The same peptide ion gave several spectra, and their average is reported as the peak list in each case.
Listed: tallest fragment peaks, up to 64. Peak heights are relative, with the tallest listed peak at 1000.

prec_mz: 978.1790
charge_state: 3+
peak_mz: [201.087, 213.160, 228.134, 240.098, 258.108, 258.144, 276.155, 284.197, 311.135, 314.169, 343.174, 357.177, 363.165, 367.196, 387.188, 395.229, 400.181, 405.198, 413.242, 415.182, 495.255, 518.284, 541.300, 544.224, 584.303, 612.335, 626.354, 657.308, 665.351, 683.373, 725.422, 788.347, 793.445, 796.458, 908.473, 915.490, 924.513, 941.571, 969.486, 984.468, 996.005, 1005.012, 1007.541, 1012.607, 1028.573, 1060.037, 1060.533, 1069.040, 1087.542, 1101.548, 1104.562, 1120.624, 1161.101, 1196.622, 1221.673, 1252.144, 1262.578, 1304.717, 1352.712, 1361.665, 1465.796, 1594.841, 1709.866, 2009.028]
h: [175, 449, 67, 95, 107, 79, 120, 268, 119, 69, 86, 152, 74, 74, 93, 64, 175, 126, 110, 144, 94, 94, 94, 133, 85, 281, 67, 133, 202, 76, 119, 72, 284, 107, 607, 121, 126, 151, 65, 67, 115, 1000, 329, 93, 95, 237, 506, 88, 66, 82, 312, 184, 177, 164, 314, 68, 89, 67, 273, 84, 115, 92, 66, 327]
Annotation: 276.155 (y2+) | 405.198 (y3+) | 518.284 (y4+) | 665.351 (y5+) | 793.445 (y6+) | 908.473 (y7+) | 1007.541 (y8+) | 1120.624 (y9+) | 1221.673 (y10+) | 1352.712 (y11+) | 1465.796 (y12+) | 1594.841 (y13+) | 1709.866 (y14+) | 2009.028 (y17+) | 1005.012 (y17++) | 1069.040 (y18++) | 1104.562 (y19++) | 1161.101 (y20++) | 1196.622 (y21++) | 213.160 (b2+) | 284.197 (b3+) | 413.242 (b4+) | 541.300 (b5+) | 612.335 (b6+) | 725.422 (b7+) | 796.458 (b8+) | 924.513 (b9+) | 258.144 (y2-H2O+) | 387.188 (y3-H2O+) | 996.005 (y17-H2O++) | 1060.037 (y18-H2O++) | 1060.533 (y18-NH3++) | 1252.144 (y22-NH3++) | 395.229 (b4-H2O+) | 201.087 (AE internal) | 240.098 (EQ-H2O internal) | 258.108 (EQ internal) | 314.169 (LAE internal) | 400.181 (AEQA internal) | 415.182 (PTTD internal) | 544.224 (PTTDE internal) | 657.308 (PTTDEL internal)
Leading candidate: VLAEQALAQPTTDELMTLVN(deam)KFIEEK
Est. probability: 99%
Chemical formula: C130H214N30O44S; Calculated mass: 2931.5151 Da; Explained intensity: 82%; Source protein: Phosphoenolpyruvate-protein phosphotransferase (ptsI, P08839); Residues: 547-572; Organism: Escherichia coli; Residues the ladder does not order: V1-L2, P10-T12, E25-K26

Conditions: Sample from Escherichia coli. Fragmentation was done with HCD.